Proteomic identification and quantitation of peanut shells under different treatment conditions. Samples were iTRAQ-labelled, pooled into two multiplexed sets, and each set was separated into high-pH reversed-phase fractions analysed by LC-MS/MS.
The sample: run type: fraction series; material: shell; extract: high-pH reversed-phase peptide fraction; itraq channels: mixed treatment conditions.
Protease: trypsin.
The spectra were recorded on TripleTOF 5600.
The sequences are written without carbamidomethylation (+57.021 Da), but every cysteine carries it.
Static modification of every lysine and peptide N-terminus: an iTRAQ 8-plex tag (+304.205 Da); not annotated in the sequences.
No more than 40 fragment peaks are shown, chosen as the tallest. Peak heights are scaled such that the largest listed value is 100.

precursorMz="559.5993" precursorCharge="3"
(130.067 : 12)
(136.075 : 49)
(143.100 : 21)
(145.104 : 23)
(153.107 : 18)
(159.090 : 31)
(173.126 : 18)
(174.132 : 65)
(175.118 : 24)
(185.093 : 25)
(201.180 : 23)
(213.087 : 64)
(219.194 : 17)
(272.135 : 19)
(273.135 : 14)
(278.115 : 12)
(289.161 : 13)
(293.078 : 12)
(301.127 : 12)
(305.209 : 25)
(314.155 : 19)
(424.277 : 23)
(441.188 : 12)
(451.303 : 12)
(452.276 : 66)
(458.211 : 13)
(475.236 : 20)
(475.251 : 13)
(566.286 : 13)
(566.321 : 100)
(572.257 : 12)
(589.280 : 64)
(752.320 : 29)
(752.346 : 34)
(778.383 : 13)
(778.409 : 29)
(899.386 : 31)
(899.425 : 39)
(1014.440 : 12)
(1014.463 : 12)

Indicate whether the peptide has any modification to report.
No, none.

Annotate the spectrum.
y1 +R = 175.118; y2 +N = 289.161; y3 +W = 475.236; y4 +N = 589.280; y5 +Y = 752.346; y6 +F = 899.425; y7 +D = 1014.440; b1 +F = 452.276; b2 +N = 566.321; b4 +PD = 778.409; y2-NH3 = 272.135; y3-NH3 = 458.211; y4-NH3 = 572.257; a1 = 424.277; int. PD-CO = 185.093; int. PD = 213.087; int. NW-CO = 273.135; int. YN = 278.115; int. NW = 301.127; imm Y = 136.075; imm W = 159.090; intact tag = 305.209

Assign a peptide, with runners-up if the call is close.
FNPDFYNWNR
Estimated confidence: very high

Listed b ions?
b1, b2 and b4.

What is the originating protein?
Pectin acetylesterase (Ahy_Scaffold1g107304, A0A444WV96), residues 107 to 116 (not unique: other genes encoding it, 2).

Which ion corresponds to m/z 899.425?
Identity of m/z 899.425: y6 - the last 6 residues (FYNWNR), charge 1+.

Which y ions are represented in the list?
y1, y2, y3, y4, y5, y6 and y7.